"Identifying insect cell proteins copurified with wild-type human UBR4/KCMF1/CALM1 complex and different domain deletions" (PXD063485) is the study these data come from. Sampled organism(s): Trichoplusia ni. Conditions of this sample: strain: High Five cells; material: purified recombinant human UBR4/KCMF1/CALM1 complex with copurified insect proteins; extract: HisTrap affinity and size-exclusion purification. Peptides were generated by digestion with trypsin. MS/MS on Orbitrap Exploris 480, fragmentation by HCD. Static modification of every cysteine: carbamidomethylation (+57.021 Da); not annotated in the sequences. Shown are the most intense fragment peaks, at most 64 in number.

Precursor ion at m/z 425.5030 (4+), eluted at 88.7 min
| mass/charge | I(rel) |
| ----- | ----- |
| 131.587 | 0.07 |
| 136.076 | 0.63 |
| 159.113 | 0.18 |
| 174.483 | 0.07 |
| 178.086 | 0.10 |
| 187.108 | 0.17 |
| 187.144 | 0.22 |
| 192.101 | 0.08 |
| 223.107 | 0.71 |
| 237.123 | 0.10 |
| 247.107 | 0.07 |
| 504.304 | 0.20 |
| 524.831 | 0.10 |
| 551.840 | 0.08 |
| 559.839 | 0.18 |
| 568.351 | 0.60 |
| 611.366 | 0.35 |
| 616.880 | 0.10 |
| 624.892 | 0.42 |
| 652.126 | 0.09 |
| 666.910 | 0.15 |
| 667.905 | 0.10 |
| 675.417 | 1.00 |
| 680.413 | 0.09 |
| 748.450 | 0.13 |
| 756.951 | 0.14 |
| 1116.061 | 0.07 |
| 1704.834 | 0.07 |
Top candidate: VSYTLSSLYRRLLK [0.90]
Modifications: none
Theoretical neutral mass: 1697.9828 Da
Precursor mass error: +0.0 ppm
Explained intensity: 58%
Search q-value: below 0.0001
Organism: Trichoplusia ni
Precursor neutral mass: 1697.983 Da
Stretches of unproven order: V1-S2, S7-R11, L12-K14
Annotated peaks:
187.144 → y(3)++
524.831 → y(8)++
568.351 → y(9)++
624.892 → y(10)++
675.417 → y(11)++
756.951 → y(12)++
187.108 → b(2)
559.839 → y(9)-NH3++
159.113 → a(2)
136.076 → imm Y